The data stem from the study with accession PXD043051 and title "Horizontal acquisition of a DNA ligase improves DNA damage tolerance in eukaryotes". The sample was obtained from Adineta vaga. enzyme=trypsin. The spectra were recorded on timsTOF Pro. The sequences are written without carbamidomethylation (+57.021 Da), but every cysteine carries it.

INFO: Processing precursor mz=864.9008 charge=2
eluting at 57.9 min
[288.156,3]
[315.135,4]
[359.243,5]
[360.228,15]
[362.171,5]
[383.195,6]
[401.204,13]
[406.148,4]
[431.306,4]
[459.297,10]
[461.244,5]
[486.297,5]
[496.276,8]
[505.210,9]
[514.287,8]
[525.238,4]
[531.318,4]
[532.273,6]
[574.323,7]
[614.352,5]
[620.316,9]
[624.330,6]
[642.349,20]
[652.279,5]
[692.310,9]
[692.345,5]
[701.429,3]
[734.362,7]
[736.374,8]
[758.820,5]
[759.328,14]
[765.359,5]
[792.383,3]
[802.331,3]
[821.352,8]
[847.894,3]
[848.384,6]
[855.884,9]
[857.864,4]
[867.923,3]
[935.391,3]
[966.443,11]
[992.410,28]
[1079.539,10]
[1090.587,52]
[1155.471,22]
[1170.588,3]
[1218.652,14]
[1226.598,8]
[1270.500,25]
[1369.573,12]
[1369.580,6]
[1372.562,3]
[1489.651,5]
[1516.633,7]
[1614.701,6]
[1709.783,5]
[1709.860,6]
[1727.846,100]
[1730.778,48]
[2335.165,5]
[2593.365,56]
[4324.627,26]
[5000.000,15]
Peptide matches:
1. IVFVDYGNECDIER | confident, 99%
Modifications: only the fixed ones | Formula: C75H113N19O26S | Theoretical neutral mass: 1727.7825 Da | Error: +2.6 ppm | Matched intensity: 23% | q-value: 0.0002 | Neutral mass: 1727.787 Da
Peaks accounted for:
* 360.23 = b3
* 362.17 = internal-FVD
* 459.30 = b4
* 525.24 = internal-FVDY
* 532.27 = y4
* 574.32 = b5
* 692.31 = y5
* 758.82 = y12^2
* 821.35 = y6
* 855.88 = precursor-H2O^2
* 935.39 = y7
* 992.41 = y8
* 1155.47 = y9
* 1270.50 = y10
* 1369.57 = y11
* 1516.63 = y12